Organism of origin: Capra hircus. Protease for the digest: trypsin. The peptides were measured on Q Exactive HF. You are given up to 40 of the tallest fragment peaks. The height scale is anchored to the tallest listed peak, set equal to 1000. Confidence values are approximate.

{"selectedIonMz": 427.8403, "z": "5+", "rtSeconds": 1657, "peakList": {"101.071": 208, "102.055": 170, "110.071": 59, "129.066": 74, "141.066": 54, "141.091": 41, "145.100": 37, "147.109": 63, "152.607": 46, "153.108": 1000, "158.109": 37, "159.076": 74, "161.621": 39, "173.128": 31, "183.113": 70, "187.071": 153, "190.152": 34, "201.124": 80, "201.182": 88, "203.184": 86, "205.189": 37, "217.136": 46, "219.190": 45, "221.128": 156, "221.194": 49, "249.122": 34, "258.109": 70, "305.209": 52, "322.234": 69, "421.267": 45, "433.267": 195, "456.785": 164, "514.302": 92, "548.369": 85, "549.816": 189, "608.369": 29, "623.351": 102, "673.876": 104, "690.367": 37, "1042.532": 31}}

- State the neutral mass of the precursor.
  First m/z − 1.00728, then × 5: 2134.165 Da.

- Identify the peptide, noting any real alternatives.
  [iTRAQ8plex]-QAGEVTFADAHRPK[iTRAQ8plex] [near certain, 99%]

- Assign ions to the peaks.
  - immonium Q, 101.071
- immonium E, 102.055
- immonium H, 110.071
- int. AGE, 258.109
- cleaved tag, 305.209
- y4²⁺, 421.267
- b1, 433.267
- y5²⁺, 456.785
- y6²⁺, 514.302
- y2, 548.369
- y7²⁺, 549.816
- y8²⁺, 623.351
- y9²⁺, 673.876
- b4, 690.367

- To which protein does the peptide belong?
  Serine/arginine-rich splicing factor 5 (A0A8C2RIQ1), residues 130 to 143; number of other genes with the same peptide: 2.

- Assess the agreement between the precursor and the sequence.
  Since the calculated m/z is 427.8422, the error works out to -4.4 ppm.